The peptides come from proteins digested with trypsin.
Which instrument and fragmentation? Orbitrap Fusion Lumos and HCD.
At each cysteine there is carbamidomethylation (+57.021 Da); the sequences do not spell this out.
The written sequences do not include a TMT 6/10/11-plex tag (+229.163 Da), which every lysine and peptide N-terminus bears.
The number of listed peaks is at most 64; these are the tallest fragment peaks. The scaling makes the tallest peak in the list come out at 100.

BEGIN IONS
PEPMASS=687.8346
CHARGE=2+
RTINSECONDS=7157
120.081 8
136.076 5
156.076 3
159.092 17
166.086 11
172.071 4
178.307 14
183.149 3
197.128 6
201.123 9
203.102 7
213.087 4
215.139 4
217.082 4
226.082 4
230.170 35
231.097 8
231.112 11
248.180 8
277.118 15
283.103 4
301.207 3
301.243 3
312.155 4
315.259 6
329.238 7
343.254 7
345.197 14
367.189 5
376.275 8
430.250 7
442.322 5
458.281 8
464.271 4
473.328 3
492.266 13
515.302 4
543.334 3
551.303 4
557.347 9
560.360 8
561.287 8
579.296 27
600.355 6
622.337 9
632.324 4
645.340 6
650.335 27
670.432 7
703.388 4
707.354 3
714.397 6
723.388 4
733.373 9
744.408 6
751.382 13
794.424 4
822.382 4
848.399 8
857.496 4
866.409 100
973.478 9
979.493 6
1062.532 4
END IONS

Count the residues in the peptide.
Number of residues: 10.

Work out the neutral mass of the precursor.
Taking the proton mass 1.00728 off the m/z and then multiplying by 2 gives 1373.655 Da.

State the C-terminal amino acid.
F (phenylalanine).

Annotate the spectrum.
166.086: y1 | 345.197: b1 | 492.266: b2 | 579.296: b3 | 650.335: b4 | 751.382: b5 | 866.409: b6 | 979.493: b7 | 277.118: y2-H2O | 561.287: b3-H2O | 632.324: b4-H2O | 733.373: b5-H2O | 848.399: b6-H2O | 1062.532: b8-H2O | 464.271: a2 | 551.303: a3 | 622.337: a4 | 723.388: a5 | 197.128: internal LT-H2O | 203.102: internal TE-CO | 213.087: internal TE-H2O | 215.139: internal LT | 217.082: internal TD | 231.097: internal TE | 120.081: imm(F) | 230.170: cleaved tag

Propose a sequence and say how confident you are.
DFSATDLTEF
Certainty: 99%

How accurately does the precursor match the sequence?
The theoretical value, m/z 687.8350, yields a relative error of -0.5 ppm.

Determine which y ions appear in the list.
y1.

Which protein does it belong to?
3-ketoacyl-CoA thiolase, mitochondrial (Acaa2, Q8BWT1), residues 26 to 35.